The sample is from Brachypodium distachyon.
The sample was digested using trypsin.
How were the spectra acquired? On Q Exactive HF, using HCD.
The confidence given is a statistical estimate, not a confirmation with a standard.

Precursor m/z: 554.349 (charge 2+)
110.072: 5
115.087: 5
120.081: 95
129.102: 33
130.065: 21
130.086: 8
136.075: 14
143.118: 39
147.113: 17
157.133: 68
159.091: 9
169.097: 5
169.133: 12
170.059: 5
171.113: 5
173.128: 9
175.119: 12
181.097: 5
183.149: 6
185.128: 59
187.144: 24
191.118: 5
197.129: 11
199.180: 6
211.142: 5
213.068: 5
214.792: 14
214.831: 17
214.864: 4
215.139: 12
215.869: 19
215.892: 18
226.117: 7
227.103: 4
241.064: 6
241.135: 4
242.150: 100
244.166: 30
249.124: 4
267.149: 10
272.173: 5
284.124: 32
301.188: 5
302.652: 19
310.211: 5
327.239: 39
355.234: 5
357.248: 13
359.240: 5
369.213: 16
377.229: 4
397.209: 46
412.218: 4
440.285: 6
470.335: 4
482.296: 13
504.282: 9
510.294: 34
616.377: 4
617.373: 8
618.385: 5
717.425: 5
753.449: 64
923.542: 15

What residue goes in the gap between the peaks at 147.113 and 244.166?
The gap comes to 97.053. The residue that fits is proline (P), residue mass 97.053.

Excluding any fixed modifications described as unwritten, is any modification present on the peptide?
No, nothing to report.

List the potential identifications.
ALGIPADILPK, fairly high, 90%

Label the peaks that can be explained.
129.102 (y1-H2O+), 130.086 (y1-NH3+), 147.113 (y1+), 157.133 (a2+), 185.128 (b2+), 242.150 (b3+), 244.166 (y2+), 284.124 (int(PAD)), 327.239 (a4+), 355.234 (b4+), 357.248 (y3+), 377.229 (y7++), 397.209 (int(IPAD)), 470.335 (y4+), 510.294 (int(PADIL)), 753.449 (y7+)

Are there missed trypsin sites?
No.

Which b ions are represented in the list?
b2, b3 and b4.

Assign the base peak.
Assignment for m/z 242.150: b3+, i.e. the first 3 residues (ALG), charge 1+.